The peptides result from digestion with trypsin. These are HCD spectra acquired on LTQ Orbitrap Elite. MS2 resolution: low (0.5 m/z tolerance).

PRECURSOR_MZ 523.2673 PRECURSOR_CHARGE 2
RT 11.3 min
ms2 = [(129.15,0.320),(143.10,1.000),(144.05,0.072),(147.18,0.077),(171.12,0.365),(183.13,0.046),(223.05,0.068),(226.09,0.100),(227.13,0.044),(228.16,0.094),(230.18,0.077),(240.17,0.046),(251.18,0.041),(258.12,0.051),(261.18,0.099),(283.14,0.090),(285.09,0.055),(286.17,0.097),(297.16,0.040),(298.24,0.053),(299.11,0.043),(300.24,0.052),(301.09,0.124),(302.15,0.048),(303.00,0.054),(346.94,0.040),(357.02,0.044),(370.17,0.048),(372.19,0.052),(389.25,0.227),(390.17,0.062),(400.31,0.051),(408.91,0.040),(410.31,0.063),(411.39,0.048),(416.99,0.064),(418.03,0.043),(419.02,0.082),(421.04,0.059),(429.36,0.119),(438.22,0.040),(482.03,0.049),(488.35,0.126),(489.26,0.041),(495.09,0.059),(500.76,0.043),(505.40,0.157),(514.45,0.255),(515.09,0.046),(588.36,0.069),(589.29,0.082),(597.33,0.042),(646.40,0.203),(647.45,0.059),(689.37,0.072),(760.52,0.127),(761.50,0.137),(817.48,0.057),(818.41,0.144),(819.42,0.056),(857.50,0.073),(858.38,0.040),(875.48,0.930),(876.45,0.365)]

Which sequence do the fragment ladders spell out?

The neutral mass of the precursor (m/z 523.2673, 2+) is 1044.520 Da.

Reading from the C-terminal end, the y series starts at water plus a proton (19.018):
y1 147.18: +128.16 = K/Q
y2 261.18: +114.00 = N
y 389.25: +128.07 = perhaps K/Q, or A + G (order unknown)
y 488.35: +99.10 = V
y 589.29: +100.94 = T
y 646.40: +57.11 = G
y 761.50: +115.10 = D
y 818.41: +56.91 = G
y 875.48: +57.07 = G
Subtract the last y ion from the whole peptide (MH+): 170.05 = perhaps A + V, or G + L/I (order unknown)

The b ladder begins at 1.007 (a proton) and is read from the N-terminus:
b2 171.12: +170.11 = perhaps A + V, or G + L/I (order unknown)
b3 228.16: +57.04 = G
b4 285.09: +56.93 = G
b5 400.31: +115.22 = D

Together the steps give [170.11]GGDGTV[128.07]N(K/Q), with each open stretch written as its mass.

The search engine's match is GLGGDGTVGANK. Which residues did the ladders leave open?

The gap of 170.11 is GL, calculated 170.106.
The gap of 128.07 is GA, calculated 128.059.
The whole peptide comes to 1044.520 Da, against 1044.520 measured.

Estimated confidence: near certain
Interpreted peaks:
129.15: y1-H2O
143.10: a2
147.18: y1
171.12: b2
228.16: b3
261.18: y2
285.09: b4
286.17: y6-H2O(2+)
389.25: y4
390.17: y4 M+1
400.31: b5
438.22: y10(2+)
488.35: y5
489.26: y5 M+1
514.45: parent-H2O(2+)
589.29: y6
646.40: y7
647.45: y7 M+1
761.50: y8
818.41: y9
819.42: y9 M+1
857.50: y10-H2O
875.48: y10
876.45: y10 M+1